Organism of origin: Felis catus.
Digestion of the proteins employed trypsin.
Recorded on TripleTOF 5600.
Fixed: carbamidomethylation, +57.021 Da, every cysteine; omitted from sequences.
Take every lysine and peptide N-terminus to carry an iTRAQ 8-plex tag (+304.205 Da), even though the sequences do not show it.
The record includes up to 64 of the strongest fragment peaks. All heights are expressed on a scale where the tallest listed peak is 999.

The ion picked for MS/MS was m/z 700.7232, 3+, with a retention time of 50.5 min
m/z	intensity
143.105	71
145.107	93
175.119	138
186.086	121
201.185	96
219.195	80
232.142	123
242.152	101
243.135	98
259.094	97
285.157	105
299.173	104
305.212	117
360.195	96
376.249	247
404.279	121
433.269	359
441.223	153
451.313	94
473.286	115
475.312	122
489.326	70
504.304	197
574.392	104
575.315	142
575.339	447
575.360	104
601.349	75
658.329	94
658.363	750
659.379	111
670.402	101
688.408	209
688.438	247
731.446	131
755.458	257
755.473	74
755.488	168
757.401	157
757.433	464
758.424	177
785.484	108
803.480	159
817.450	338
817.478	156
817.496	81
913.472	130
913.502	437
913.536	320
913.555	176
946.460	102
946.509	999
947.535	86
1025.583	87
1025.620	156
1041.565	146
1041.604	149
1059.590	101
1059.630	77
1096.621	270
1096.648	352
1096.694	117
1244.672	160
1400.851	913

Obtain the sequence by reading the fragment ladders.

The precursor appears at m/z 700.7232 with charge 3+; its neutral mass is 2099.148 Da.

Reading the y ions from the C-terminus, with water plus a proton (19.018) as the start:
y1 175.119: +156.101 = R
y2 232.142: +57.023 = G
y3 360.195: +128.053 = Q
y4 473.286: +113.091 = L/I
y5 601.349: +128.063 = Q
y6 658.363: +57.014 = G
y7 757.433: +99.070 = V
y ion 913.536: +156.103 = a gap, perhaps R, or G + V
Taking the last y ion from MH+ leaves 1186.62 = unidentified residues

b-ion ladder, read starting at the N-terminus, from a single proton (1.007):
b1 433.269: +432.262 = Q with the terminal +304.21
b2 504.304: +71.035 = A
b3 575.339: +71.035 = A
b4 688.438: +113.099 = L/I
b5 817.478: +129.040 = E
b6 946.509: +129.031 = E
b7 1059.590: +113.081 = L/I
b9 1244.672: +185.082 = a gap, perhaps A + N, or G + Q

b 1059.590 plus y 913.536 differs from the neutral mass plus two protons by 128.04 = Q
b 1244.672 plus y 913.536 differs from the neutral mass plus two protons by 57.05 = G
b 1244.672 plus y 757.433 differs from the neutral mass plus two protons by 99.06 = V

Peptide match QAALEELQGVVGQLQGR; calc. mass 2099.164 Da. Telling L from I takes more than these masses.

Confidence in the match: 99%
Peak assignments:
y1	175.119
internal-QG	186.086
y2	232.142
internal-LE	243.135
internal-EE	259.094
internal-QGV	285.157
internal-LQG	299.173
whole tag	305.212
y3	360.195
b1	433.269
y4	473.286
b2	504.304
b3	575.339
y5	601.349
y6	658.363
b4	688.438
y7	757.433
b5	817.478
y9	913.536
b6	946.509
y10	1041.565
b7-H2O	1041.604
b7	1059.590
b9	1244.672